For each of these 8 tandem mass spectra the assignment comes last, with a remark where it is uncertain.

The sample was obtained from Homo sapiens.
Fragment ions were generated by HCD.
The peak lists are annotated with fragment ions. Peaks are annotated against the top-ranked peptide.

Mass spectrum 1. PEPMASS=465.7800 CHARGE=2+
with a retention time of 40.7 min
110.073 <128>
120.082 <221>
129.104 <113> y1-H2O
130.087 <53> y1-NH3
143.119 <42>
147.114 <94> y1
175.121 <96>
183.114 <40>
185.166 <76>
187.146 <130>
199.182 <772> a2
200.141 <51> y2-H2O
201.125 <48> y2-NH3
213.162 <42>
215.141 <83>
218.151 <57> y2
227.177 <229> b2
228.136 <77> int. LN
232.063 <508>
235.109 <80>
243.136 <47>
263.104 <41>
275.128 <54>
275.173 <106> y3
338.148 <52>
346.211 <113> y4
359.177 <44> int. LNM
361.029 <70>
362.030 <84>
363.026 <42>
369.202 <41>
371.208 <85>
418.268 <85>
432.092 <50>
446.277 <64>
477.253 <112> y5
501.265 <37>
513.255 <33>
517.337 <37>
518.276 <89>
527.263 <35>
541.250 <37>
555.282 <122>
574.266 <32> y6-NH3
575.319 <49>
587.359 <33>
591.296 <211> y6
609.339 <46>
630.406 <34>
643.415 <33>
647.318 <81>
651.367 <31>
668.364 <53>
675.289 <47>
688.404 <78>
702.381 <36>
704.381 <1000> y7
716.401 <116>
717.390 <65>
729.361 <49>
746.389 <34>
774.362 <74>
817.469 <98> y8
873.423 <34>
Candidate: LILNMAGAK [confident]
Modifications: none | Share of listed intensity explained: 48% | From protein: Polyunsaturated fatty acid lipoxygenase ALOX15 (ALOX15, P16050) | Neutral mass: 929.545 Da

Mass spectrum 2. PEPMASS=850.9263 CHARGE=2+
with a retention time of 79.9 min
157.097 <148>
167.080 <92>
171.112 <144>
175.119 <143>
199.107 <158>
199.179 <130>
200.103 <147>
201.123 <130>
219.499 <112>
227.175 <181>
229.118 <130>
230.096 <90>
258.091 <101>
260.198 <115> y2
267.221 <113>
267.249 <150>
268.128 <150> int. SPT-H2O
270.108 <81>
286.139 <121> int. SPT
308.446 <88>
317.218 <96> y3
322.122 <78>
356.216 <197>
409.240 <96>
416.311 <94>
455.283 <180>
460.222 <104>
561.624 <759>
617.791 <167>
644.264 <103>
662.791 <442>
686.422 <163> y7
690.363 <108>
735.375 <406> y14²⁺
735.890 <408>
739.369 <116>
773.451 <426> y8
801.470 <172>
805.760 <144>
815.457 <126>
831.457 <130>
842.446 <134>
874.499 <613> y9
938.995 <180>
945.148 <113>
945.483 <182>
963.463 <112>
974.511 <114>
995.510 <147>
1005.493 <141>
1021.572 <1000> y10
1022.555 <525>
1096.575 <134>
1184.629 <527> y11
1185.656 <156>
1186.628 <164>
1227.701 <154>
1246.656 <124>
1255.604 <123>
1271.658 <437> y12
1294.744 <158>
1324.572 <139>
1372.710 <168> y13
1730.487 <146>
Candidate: SGSPTSYFTSGLQAGLK [confident]
Modifications: none | Share of listed intensity explained: 33% | From protein: Ribonucleoprotein PTB-binding 1 (RAVER1, Q8IY67) | Neutral mass: 1699.838 Da

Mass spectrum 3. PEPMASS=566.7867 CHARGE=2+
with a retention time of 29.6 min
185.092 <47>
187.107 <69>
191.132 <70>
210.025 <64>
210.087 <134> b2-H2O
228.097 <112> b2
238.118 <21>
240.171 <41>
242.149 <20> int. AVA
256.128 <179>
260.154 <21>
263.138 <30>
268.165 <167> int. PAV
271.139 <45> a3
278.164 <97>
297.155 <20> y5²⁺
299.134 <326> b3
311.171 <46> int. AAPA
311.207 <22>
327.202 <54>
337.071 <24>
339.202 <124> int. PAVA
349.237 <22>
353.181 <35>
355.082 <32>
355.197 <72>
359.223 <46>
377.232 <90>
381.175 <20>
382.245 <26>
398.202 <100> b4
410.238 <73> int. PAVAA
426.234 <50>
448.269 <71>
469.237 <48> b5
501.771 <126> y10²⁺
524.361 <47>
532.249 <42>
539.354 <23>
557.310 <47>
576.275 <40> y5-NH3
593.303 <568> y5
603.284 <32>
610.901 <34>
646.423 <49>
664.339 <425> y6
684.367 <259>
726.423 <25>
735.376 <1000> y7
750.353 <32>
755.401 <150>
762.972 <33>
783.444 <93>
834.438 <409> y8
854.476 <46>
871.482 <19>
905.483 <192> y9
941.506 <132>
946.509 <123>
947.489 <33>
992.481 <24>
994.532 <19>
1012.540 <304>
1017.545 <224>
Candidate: [Carbamyl]-SPAVAAPAYSR [probable]
Modifications: carbamylation on the N-terminus | Share of listed intensity explained: 57% | From protein: Heat shock protein beta-1 (HSPB1, P04792) | Neutral mass: 1131.559 Da

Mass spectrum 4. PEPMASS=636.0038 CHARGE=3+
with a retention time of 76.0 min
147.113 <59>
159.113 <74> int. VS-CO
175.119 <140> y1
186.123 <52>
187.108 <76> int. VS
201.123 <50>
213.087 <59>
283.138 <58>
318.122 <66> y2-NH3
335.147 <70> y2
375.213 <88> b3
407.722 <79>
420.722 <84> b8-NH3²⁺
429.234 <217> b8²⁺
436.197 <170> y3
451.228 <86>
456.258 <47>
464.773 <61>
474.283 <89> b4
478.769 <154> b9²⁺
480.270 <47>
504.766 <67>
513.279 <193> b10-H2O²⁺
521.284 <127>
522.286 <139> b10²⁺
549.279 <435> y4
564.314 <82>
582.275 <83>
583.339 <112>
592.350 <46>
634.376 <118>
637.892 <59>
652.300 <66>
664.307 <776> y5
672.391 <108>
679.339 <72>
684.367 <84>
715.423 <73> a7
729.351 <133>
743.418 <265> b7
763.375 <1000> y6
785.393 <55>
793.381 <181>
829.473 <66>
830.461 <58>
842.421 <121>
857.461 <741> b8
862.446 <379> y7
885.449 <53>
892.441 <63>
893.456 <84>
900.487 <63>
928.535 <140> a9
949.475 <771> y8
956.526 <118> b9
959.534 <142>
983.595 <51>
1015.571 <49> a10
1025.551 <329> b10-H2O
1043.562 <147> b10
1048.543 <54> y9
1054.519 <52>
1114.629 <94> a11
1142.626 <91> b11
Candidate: AFRVPTANVSVVDLTC[Carbamidomethyl]R isolated at M+1 [probable]
Modifications: carbamidomethylation on C16 | Share of listed intensity explained: 72% | From protein: Glyceraldehyde-3-phosphate dehydrogenase (GAPDH, P04406) | Neutral mass: 1904.990 Da (M+1 peak)

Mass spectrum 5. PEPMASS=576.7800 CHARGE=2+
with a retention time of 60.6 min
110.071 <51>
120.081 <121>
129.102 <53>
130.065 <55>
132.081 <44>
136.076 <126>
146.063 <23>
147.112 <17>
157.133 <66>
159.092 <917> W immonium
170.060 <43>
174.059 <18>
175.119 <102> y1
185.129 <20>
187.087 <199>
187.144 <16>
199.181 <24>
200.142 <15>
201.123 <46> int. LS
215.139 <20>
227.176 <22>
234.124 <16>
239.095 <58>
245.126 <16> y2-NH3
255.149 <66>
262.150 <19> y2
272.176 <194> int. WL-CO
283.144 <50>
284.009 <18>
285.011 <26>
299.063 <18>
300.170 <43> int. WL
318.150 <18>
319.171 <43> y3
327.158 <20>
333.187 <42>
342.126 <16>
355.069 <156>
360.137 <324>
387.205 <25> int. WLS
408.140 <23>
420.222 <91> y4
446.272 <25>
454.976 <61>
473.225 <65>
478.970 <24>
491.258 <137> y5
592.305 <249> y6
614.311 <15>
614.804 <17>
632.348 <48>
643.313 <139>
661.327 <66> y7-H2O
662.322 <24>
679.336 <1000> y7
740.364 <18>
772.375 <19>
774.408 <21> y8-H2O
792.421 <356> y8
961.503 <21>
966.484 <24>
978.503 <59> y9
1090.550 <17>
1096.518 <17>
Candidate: [Carbamyl]-MWLSTATGSR [confident]
Modifications: carbamylation on the N-terminus | Share of listed intensity explained: 59% | From protein: Insulin receptor substrate 4 (IRS4, O14654) | Neutral mass: 1151.545 Da

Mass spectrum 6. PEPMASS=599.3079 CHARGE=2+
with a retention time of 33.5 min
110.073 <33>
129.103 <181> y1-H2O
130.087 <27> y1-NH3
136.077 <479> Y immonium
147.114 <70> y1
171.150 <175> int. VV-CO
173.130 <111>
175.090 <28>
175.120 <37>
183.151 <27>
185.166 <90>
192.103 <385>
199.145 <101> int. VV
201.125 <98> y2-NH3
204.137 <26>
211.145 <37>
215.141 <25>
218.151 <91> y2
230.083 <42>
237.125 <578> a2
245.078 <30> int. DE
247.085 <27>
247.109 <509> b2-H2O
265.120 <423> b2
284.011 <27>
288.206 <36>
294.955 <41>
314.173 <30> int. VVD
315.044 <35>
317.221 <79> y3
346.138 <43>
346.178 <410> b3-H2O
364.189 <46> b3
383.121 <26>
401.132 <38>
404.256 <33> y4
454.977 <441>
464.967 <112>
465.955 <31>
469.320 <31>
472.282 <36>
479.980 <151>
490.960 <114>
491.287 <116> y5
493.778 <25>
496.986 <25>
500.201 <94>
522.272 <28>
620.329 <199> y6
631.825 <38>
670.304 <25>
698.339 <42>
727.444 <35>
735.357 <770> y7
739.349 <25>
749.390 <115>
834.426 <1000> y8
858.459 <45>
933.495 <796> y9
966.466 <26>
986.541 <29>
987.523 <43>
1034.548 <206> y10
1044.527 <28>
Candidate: YTVVDESSVAK [confident]
Modifications: none | Share of listed intensity explained: 71% | From protein: All-trans-retinol dehydrogenase [NAD(+)] ADH7 (ADH7, P40394) | Neutral mass: 1196.601 Da

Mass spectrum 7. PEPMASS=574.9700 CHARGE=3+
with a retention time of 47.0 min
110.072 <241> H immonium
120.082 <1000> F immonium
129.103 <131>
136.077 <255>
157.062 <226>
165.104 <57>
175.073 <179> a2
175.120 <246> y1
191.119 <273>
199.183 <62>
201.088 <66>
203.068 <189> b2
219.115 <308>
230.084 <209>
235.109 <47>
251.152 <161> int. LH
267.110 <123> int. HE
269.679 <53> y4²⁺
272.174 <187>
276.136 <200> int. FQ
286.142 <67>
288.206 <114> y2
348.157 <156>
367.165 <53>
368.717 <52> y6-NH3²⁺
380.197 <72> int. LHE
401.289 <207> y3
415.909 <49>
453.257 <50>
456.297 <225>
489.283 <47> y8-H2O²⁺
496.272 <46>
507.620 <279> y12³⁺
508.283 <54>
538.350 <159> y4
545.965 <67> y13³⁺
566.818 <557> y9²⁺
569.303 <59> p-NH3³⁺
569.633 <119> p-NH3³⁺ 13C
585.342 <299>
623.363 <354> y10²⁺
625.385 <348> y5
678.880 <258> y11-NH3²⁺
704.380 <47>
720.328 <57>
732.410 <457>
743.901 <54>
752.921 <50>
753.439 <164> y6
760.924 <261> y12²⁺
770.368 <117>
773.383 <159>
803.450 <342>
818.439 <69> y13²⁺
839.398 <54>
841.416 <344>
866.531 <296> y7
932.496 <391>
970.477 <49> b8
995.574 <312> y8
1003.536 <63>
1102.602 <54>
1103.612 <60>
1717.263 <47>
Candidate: SDFQLHELQSHLLR [probable]
Modifications: none | Share of listed intensity explained: 55% | From protein: Polyunsaturated fatty acid lipoxygenase ALOX15 (ALOX15, P16050) | Neutral mass: 1721.888 Da

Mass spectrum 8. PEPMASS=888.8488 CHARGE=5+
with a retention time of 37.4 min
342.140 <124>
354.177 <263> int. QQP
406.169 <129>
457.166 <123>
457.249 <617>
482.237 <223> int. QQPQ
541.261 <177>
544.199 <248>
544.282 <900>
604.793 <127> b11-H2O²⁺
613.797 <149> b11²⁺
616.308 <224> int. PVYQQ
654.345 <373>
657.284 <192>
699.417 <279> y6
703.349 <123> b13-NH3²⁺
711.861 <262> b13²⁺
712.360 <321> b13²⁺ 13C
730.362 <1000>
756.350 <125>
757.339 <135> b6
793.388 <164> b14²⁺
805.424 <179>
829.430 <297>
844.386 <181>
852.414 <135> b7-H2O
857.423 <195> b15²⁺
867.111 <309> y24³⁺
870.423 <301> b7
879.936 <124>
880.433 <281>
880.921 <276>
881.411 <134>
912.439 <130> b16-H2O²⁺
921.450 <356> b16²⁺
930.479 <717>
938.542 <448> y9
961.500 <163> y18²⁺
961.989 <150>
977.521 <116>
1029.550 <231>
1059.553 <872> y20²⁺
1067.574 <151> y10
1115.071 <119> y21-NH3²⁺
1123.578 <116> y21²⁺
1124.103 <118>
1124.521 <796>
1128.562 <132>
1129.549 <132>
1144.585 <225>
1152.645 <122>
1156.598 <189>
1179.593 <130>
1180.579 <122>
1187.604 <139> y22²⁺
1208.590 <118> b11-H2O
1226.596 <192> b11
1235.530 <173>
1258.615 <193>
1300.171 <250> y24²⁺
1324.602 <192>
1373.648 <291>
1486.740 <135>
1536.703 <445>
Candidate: Q[Deamidated]QQPHHIPTSAPVYQQPQQQPVAQSYGGYKEPAAPVSIQR [likely]; else QQ[Deamidated]QPHHIPTSAPVYQQPQQQPVAQSYGGYKEPAAPVSIQR [unlikely]; else QQQ[Deamidated]PHHIPTSAPVYQQPQQQPVAQSYGGYKEPAAPVSIQR [unlikely]
These differ only in where the modification sits.
From protein: LIM and SH3 domain protein 1 (LASP1, Q14847) | Neutral mass: 4439.208 Da